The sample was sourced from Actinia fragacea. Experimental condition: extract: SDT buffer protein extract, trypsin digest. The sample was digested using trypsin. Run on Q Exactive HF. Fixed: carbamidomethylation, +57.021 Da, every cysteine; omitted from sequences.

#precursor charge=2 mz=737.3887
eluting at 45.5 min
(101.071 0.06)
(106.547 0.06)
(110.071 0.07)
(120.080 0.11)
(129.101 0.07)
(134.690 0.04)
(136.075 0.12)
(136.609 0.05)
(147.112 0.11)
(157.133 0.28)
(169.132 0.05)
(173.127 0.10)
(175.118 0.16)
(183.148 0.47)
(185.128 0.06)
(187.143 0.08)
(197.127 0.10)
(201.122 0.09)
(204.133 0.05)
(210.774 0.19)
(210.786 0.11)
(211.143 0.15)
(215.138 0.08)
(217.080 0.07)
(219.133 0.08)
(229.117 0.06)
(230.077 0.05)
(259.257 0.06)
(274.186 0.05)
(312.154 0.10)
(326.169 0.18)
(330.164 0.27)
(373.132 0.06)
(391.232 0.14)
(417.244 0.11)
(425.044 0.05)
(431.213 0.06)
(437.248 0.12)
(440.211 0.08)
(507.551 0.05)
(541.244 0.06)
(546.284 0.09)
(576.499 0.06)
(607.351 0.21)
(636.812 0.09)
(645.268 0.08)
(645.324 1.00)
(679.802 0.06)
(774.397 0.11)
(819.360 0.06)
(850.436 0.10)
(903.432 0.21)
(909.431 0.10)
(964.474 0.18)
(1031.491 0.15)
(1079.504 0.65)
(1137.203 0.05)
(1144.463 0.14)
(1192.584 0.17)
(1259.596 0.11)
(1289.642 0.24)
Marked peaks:
m/z 175.118: y1 +R
m/z 274.186: y2 +V
m/z 437.248: y3 +Y
m/z 607.351: y5 +GI
m/z 850.436: y7 +NE
m/z 964.474: y8 +N
m/z 1079.504: y9 +D
m/z 1192.584: y10 +L
m/z 1289.642: y11 +P
m/z 645.324: y11^2+
m/z 185.128: b2 +AI
m/z 636.812: y11-NH3^2+
m/z 157.133: a2
m/z 183.148: internal IP-CO
m/z 201.122: internal LD-CO
m/z 211.143: internal IP
m/z 229.117: internal LD
m/z 230.077: internal DN
m/z 326.169: internal PLD
m/z 440.211: internal PLDN
m/z 136.075: immonium Y
First choice: AIPLDNNEGIYVR (near certain)
Molecular formula: C65H104N18O21
Calculated monoisotopic mass: 1472.7623 Da
Mass error: +0.3 ppm
Matched intensity: 55%
Backbone bonds with an ion: 9 of 12
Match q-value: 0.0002